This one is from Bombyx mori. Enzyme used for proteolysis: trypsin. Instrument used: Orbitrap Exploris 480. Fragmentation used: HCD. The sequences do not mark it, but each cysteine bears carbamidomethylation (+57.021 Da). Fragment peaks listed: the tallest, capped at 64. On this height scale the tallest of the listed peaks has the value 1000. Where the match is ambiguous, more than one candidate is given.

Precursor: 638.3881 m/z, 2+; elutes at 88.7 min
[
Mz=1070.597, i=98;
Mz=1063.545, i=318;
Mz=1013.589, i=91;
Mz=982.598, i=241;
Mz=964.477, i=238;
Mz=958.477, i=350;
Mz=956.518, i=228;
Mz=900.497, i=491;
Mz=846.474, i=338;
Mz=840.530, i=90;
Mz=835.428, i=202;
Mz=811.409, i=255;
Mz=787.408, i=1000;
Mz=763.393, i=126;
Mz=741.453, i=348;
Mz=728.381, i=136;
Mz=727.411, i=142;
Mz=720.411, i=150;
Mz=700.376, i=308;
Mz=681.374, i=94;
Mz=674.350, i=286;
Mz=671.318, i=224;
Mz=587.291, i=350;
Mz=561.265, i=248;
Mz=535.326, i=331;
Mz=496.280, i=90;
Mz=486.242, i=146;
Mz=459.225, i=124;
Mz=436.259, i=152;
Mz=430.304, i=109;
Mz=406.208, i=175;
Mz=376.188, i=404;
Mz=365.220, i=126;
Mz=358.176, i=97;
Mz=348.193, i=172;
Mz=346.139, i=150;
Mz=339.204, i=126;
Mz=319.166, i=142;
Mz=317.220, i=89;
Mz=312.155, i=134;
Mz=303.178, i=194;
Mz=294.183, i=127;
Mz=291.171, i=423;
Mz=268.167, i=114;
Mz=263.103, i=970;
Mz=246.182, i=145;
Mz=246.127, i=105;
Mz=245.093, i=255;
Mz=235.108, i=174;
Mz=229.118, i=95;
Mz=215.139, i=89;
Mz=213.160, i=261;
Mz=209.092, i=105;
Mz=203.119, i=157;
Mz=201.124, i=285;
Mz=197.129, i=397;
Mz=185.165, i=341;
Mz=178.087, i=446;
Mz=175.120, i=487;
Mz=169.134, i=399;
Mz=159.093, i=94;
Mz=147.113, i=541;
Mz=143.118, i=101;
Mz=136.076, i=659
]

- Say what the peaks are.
  y1 (147.113); y2 (246.182); y3 (317.220); y4 (430.304); y7 (741.453); y8 (840.530); y10 (982.598); b3 (294.183); b4 (365.220); b5 (436.259); b6 (535.326); b9 (846.474)

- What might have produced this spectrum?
  PPVAAVPVDLAVK 95%

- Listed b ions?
  b3, b4, b5, b6 and b9.

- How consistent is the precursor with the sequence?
  The theoretical m/z is 638.3872, which gives an error of +1.4 ppm.

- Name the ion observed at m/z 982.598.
  At m/z 982.598 the ion is y10, which denotes the last 10 residues (AAVPVDLAVK), charge 1+.

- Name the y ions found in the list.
  y1, y2, y3, y4, y7, y8 and y10.